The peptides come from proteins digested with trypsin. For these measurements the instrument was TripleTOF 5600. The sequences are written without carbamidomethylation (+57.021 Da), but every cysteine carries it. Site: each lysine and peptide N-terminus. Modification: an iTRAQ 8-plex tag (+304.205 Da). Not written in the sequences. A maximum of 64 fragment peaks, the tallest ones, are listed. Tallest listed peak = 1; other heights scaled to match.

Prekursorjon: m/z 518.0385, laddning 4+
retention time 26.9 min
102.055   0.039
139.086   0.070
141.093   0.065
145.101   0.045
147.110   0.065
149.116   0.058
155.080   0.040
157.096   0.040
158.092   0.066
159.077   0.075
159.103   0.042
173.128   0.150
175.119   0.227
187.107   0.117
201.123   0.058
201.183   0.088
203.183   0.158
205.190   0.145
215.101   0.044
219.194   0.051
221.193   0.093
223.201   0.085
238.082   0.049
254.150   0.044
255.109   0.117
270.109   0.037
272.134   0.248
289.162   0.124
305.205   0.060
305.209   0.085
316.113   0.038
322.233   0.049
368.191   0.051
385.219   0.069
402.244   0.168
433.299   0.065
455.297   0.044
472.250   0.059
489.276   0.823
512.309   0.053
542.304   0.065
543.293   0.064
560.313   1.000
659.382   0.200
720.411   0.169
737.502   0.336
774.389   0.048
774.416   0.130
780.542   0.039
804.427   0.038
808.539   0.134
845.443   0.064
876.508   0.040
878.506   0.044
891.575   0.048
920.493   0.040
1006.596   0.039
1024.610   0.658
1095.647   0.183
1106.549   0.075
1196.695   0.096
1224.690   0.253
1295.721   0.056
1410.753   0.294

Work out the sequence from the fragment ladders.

The neutral mass of the precursor (m/z 518.0385, 4+) is 2068.125 Da.

y series, C-terminal residue first, counted from water plus a proton (19.018):
y1 175.119: +156.101 = R
y2 289.162: +114.043 = N
y3 402.244: +113.082 = L/I
y4 489.276: +87.032 = S
y5 560.313: +71.037 = A
y6 659.382: +99.069 = V
y7 774.416: +115.034 = D
y8 845.443: +71.027 = A
Going from the last y ion to the whole peptide (MH+): 1223.69 = an unread stretch

b ions: N-terminus first, starting mass one proton (1.007):
b1 737.502: +736.495 = K(+304.21) with the terminal +304.21
b2 808.539: +71.037 = A
b4 1024.610: +216.071 = maybe D + T, or E + S; order not shown
b5 1095.647: +71.037 = A
b6 1224.690: +129.043 = E
b7 1295.721: +71.031 = A
b8 1410.753: +115.032 = D

Result: KA<gap 216.071>AEADVASLNR, incomplete where a mass is shown. Each L may be isoleucine.

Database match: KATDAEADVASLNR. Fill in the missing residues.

TD accounts for the 216.071 gap (calc. 216.075).
Calculated mass 2068.137 Da; observed 2068.125 Da.

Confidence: 0.99
Ions assigned: imm. E 102.055 | y1-NH3 158.092 | internal AS 159.077 | internal SL-CO 173.128 | y1 175.119 | internal DV-CO 187.107 | internal SL 201.123 | internal DV 215.101 | y2-NH3 272.134 | y2 289.162 | tag ion 305.209 | internal DAE 316.113 | y3-NH3 385.219 | y3 402.244 | b3^2+ 455.297 | y4-NH3 472.250 | y4 489.276 | y5-H2O 542.304 | y5-NH3 543.293 | y5 560.313 | y6 659.382 | b1 737.502 | y7 774.416 | a2 780.542 | b2 808.539 | y8 845.443 | b3-H2O 891.575 | b4-H2O 1006.596 | b4 1024.610 | b5 1095.647 | a6 1196.695 | b6 1224.690 | b7 1295.721 | b8 1410.753